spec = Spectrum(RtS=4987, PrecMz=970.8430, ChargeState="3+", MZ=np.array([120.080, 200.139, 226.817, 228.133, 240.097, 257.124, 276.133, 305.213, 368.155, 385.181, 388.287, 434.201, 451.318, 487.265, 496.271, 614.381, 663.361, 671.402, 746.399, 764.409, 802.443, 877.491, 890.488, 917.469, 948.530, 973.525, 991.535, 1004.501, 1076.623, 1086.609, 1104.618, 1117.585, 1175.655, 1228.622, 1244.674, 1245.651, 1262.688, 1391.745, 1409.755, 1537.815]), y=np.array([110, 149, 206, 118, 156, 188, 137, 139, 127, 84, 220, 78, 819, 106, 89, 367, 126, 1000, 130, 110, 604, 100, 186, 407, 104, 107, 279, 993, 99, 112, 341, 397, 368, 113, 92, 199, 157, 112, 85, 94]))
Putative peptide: NLDDK(+304.21)TIASFQQQLSDMGYK(+304.21)
Estimated confidence: 0.99
Formula: C115[13C]14H206N28[15N]4O41S
Share of listed intensity explained: 89%
Bonds covered: 16 of 19
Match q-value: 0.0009
Observed mass: 2909.507 Da
Stretches of unproven order: N1-L2, D3-K5
Identified fragments: imm(F) 120.080; a2 200.139; b2 228.133; QQ internal 257.124; FQ internal 276.133; intact tag 305.213; QQQ internal 385.181; ASFQ internal 434.201; y1 451.318; b6-H2O^2 487.265; b6^2 496.271; y2 614.381; DDK(+304.21) internal 663.361; y3 671.402; DDK(+304.21)T internal 764.409; y4 802.443; b5 890.488; y5 917.469; b6-H2O 973.525; b6 991.535; y6 1004.501; a7 1076.623; b7-H2O 1086.609; b7 1104.618; y7 1117.585; b8 1175.655; y8-NH3 1228.622; b9-H2O 1244.674; y8 1245.651; b9 1262.688; b10-H2O 1391.745; b10 1409.755; b11 1537.815

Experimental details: The proteins had been digested by trypsin. The instrument used was Orbitrap Fusion Lumos.